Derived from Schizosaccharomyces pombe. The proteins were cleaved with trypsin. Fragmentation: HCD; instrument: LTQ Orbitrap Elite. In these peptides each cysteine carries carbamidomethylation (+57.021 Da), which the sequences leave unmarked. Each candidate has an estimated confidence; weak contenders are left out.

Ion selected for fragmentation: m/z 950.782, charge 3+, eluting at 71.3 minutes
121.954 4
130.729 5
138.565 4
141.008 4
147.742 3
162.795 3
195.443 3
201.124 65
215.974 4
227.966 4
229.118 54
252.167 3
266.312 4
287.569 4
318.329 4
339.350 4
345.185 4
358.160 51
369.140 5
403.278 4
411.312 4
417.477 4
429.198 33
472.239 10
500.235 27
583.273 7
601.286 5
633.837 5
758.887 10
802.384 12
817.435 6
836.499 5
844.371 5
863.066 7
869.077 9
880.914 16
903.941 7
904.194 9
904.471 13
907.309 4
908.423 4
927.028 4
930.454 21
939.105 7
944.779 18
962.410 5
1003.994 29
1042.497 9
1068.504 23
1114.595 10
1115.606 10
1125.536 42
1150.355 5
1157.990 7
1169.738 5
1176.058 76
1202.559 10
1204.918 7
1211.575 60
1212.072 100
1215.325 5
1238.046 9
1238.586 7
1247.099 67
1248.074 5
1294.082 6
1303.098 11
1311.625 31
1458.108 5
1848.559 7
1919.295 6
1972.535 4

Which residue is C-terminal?
It is arginine (R).

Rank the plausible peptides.
1. DLEAATNEFVEDYSSKFSSEELALR [99%]

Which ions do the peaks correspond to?
a2 201.124
b2 229.118
b3 358.160
b4 429.198
a5 472.239
b5 500.235
b6-H2O 583.273
b6 601.286
y11^2+ 633.837
y13^2+ 758.887
y7 817.435
b8 844.371
y15^2+ 880.914
y8 904.471
y16^2+ 930.454
prec-H2O^3+ 944.779
y17^2+ 1003.994
y18^2+ 1068.504
y19^2+ 1125.536
y20^2+ 1176.058
y21-H2O^2+ 1202.559
y21^2+ 1211.575
y21^2+ iso1 1212.072
b22-NH3^2+ 1238.046
y22-NH3^2+ 1238.586
y22^2+ 1247.099
y23-NH3^2+ 1303.098
y23^2+ 1311.625

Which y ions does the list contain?
y7, y8, y11, y13, y15, y16, y17, y18, y19, y20, y21, y22 and y23.

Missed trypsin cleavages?
Yes: after K16 (1 in all).

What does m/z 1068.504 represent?
Peak m/z 1068.504 -> y18^2+: the last 18 residues (EFVEDYSSKFSSEELALR), charge 2+.

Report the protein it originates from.
Pre-mRNA-splicing factor ATP-dependent RNA helicase-like protein cdc28 (cdc28, Q10752), residues 195 to 219.